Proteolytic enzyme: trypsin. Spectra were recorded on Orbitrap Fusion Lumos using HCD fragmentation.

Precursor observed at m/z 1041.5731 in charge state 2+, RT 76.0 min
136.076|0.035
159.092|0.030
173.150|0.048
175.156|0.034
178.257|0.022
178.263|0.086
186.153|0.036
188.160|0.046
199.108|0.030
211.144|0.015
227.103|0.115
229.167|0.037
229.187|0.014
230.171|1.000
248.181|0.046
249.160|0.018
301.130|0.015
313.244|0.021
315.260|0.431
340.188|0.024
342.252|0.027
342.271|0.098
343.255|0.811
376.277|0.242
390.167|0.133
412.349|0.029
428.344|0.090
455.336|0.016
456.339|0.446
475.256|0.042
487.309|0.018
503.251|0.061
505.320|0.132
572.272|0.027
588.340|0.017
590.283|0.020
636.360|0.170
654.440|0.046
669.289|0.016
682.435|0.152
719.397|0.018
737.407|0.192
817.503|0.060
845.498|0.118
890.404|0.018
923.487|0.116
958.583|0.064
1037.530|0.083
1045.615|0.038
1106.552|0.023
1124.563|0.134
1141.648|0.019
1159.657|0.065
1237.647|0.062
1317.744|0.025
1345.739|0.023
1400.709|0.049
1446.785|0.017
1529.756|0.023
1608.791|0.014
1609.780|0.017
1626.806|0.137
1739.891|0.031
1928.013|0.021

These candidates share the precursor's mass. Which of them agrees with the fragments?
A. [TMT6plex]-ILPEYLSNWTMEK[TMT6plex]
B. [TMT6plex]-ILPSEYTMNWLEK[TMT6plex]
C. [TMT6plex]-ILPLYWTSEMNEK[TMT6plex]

A - [TMT6plex]-ILPEYLSNWTMEK[TMT6plex]. The counts of b and y ions that match are 21 for A, 7 for B and 7 for C.

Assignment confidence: 99%
Annotation:
| m/z | ion |
|---|---|
| 376.28 | y(1) |
| 505.32 | y(2) |
| 636.36 | y(3) |
| 737.41 | y(4) |
| 923.49 | y(5) |
| 1037.53 | y(6) |
| 1124.56 | y(7) |
| 1237.65 | y(8) |
| 1400.71 | y(9) |
| 1529.76 | y(10) |
| 1626.81 | y(11) |
| 1739.89 | y(12) |
| 343.26 | b(1) |
| 456.34 | b(2) |
| 682.44 | b(4) |
| 845.50 | b(5) |
| 958.58 | b(6) |
| 1045.62 | b(7) |
| 1159.66 | b(8) |
| 1345.74 | b(9) |
| 1446.79 | b(10) |
| 487.31 | y(2)-18 |
| 719.40 | y(4)-18 |
| 1106.55 | y(7)-18 |
| 1608.79 | y(11)-18 |
| 1609.78 | y(11)-17 |
| 1141.65 | b(8)-18 |
| 315.26 | a(1) |
| 428.34 | a(2) |
| 654.44 | a(4) |
| 817.50 | a(5) |
| 1317.74 | a(9) |
| 199.11 | int(PE-28) |
| 211.14 | int(LP) |
| 227.10 | int(PE) |
| 301.13 | int(NW) |
| 340.19 | int(LPE) |
| 390.17 | int(PEY) |
| 503.25 | int(LPEY) |
| 590.28 | int(PEYLS) |
| 136.08 | immonium Y |
| 159.09 | immonium W |
| 230.17 | intact tag |